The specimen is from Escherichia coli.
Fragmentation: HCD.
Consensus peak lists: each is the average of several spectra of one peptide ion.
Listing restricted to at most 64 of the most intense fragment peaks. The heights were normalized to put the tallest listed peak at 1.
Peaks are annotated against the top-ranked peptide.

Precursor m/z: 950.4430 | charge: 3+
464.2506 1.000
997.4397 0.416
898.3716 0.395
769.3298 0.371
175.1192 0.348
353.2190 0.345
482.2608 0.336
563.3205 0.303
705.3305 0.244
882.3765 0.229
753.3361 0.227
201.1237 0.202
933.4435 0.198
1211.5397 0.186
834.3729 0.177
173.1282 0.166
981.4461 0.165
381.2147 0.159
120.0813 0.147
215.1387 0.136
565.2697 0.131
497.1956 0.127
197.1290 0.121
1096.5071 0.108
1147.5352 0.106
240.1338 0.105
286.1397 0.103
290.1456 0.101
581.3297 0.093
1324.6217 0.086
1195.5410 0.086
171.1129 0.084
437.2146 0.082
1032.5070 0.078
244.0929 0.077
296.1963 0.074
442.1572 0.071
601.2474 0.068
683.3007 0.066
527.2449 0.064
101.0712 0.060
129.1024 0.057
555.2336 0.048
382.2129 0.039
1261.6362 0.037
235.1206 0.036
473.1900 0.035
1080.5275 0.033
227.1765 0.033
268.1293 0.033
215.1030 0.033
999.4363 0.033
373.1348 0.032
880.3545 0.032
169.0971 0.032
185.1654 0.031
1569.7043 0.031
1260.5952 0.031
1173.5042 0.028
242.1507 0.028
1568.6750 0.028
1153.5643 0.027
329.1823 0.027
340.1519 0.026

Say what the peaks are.
175.1192 = y1 +R; 290.1456 = y2 +D; 437.2146 = y3 +F; 565.2697 = y4 +Q; 769.3298 = y6 +GM(ox); 898.3716 = y7 +E; 997.4397 = y8 +V; 1096.5071 = y9 +V; 1211.5397 = y10 +D; 1324.6217 = y11 +L; 268.1293 = b3 +E(pyro)GV; 381.2147 = b4 +I; 482.2608 = b5 +T; 581.3297 = b6 +V; 1153.5643 = b12; 705.3305 = y6-CH4SO; 834.3729 = y7-CH4SO; 880.3545 = y7-H2O; 933.4435 = y8-CH4SO; 1032.5070 = y9-CH4SO; 1147.5352 = y10-CH4SO; 464.2506 = b5-H2O; 563.3205 = b6-H2O; 240.1338 = a3; 353.2190 = a4; 171.1129 = internal GL; 173.1282 = internal TV-CO; 197.1290 = internal IT-H2O; 201.1237 = internal TV; 215.1030 = internal DV; 215.1387 = internal IT; 242.1507 = internal LQ; 244.0929 = internal QD; 286.1397 = internal VEG; 329.1823 = internal GTGL; 373.1348 = internal QDE; 473.1900 = internal DELD; 101.0712 = Imm-Q; 120.0813 = Imm-F; 382.2129 = b4 isotope

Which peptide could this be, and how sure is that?
1) E(pyro)GVITVEDGTGLQDELDVVEGM(ox)QFDR, 0.99